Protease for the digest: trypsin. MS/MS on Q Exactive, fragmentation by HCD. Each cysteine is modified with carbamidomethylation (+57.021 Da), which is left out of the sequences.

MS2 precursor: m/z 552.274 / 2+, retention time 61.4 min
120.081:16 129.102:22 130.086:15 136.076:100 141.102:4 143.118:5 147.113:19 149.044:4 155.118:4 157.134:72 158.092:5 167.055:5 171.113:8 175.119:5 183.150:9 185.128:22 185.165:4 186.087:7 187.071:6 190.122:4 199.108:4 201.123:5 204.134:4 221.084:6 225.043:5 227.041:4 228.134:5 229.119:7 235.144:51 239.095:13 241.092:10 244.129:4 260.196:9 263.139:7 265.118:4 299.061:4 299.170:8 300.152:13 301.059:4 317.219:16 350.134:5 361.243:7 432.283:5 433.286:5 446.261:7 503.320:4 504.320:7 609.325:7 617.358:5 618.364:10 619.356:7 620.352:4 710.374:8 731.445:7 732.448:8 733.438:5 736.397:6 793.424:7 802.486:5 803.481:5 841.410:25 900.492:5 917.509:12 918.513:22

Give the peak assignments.
147.113: y1 | 260.196: y2 | 317.219: y3 | 446.261: y4 | 609.325: y5 | 710.374: y6 | 841.410: y7 | 263.139: b2 | 129.102: y1-H2O | 130.086: y1-NH3 | 235.144: a2 | 350.134: internal YEG | 136.076: imm Y

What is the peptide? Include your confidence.
1) YVMTYEGIK (prob. 99%)

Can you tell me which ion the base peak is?
The signal at m/z 136.076 is annotated imm Y: the immonium ion of tyrosine.

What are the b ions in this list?
b2.

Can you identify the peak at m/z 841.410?
For m/z 841.410, the assignment is y7: the last 7 residues (MTYEGIK), charge 1+.